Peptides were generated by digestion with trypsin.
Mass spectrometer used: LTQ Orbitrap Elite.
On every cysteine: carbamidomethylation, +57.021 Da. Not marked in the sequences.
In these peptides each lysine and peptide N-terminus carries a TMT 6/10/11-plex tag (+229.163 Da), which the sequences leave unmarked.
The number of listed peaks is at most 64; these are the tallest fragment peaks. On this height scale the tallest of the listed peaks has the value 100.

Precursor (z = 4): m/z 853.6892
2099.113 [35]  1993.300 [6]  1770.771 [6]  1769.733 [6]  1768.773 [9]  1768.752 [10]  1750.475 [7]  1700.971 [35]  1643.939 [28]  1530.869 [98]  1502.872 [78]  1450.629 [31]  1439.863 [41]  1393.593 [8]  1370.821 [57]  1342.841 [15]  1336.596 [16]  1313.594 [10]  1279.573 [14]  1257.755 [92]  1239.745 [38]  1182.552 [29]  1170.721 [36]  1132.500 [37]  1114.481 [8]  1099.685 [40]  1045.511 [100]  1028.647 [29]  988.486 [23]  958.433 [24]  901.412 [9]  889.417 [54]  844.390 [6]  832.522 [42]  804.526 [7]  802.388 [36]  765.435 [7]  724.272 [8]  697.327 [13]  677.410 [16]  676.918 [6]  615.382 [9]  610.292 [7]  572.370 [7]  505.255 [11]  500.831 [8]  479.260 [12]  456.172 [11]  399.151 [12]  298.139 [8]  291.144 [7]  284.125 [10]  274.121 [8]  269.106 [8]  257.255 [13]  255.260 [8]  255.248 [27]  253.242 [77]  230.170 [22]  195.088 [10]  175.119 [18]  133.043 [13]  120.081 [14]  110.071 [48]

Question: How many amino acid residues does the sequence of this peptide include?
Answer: The peptide is 29 residues long.

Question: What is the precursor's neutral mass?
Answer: The expression (m/z − 1.00728) × 4 evaluates to 3410.728 Da.

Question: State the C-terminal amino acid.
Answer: That is arginine (R).

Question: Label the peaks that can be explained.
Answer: 175.119 -> y(1) +R, 505.255 -> y(4) +CAV, 802.388 -> y(7) +PAE, 889.417 -> y(8) +S, 988.486 -> y(9) +V, 1045.511 -> y(10) +G, 1313.594 -> y(12) +MH, 1768.773 -> y(17), 832.522 -> b(4), 1028.647 -> b(6) +PV, 1099.685 -> b(7) +A, 1170.721 -> b(8) +A, 1257.755 -> b(9) +S, 1530.869 -> b(11) +LC, 1643.939 -> b(12) +I, 1700.971 -> b(13) +G, 2099.113 -> b(17), 1239.745 -> b(9)-H2O, 676.918 -> b(10)-H2O++, 677.410 -> b(10)-NH3++, 804.526 -> a(4), 1502.872 -> a(11), 195.088 -> int(HG), 269.106 -> int(MH), 274.121 -> int(LC), 284.125 -> int(GPE), 298.139 -> int(PAE), 399.151 -> int(PEGD), 110.071 -> imm(H), 133.043 -> imm(C(cam)), 230.170 -> intact tag

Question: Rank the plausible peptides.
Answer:
1) TSGKPVAASLCIGPEGDMHGVSPAECAVR (confidence 99%)